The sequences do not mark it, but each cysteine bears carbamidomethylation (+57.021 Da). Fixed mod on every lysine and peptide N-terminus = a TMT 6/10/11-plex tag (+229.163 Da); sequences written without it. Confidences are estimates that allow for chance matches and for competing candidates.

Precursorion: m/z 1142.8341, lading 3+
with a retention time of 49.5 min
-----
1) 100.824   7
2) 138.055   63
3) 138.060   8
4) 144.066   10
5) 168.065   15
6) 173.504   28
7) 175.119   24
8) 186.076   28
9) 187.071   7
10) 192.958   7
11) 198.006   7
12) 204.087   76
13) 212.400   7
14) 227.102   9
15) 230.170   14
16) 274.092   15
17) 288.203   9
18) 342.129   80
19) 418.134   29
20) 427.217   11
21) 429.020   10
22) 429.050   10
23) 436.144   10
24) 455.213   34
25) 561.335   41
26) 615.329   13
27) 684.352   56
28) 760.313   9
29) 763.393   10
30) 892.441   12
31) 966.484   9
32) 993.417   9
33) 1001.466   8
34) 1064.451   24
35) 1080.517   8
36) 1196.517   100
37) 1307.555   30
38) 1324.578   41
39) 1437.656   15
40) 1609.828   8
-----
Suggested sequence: QEQS[+79.9663]PNANNDQPEDLIQGCSESDSSVLR
Est. probability: 90%
Elemental formula: C131[13C]4H218N40[15N]O59PS | Monoisotopic mass: 3425.4881 Da | Mass error: -2.2 ppm | Explained intensity: 60% | Backbone bonds with an ion: 11 of 27 | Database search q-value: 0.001 | Species: Homo sapiens | Measured neutral mass: 3425.480 Da | Order not fixed by the main ion series: Q1-Q3, S4-N6, N8-L15, G18-S20, S22-D23, S24-V26
Fragment annotation: 175.119 y1+, 227.102 internal-PE, 230.170 intact tag, 288.203 y2+, 342.129 internal-PED, 455.213 internal-PEDL, 561.335 y5+, 615.329 b3+, 684.352 b4-H3PO4+, 763.393 y7+, 892.441 y8+, 966.484 b7-H3PO4+, 993.417 b6+, 1001.466 y18-H2O++, 1064.451 b7+, 1080.517 b8-H3PO4+, 1196.517 y11+, 1307.555 y12-NH3+, 1324.578 y12+, 1437.656 y13+

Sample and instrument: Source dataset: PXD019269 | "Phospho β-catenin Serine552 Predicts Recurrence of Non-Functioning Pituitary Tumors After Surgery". Species sampled: Homo sapiens. The sample: material: pituitary tumour tissue; clinical group: non-functioning pituitary tumour; extract: TiO2 phosphopeptide enrichment; tmt channels: non-invasive/non-recurrent (126), invasive (127, 129), recurrent (130); fraction: bRPLC fraction 9. The protease used was trypsin. Acquisition: HCD on LTQ Orbitrap.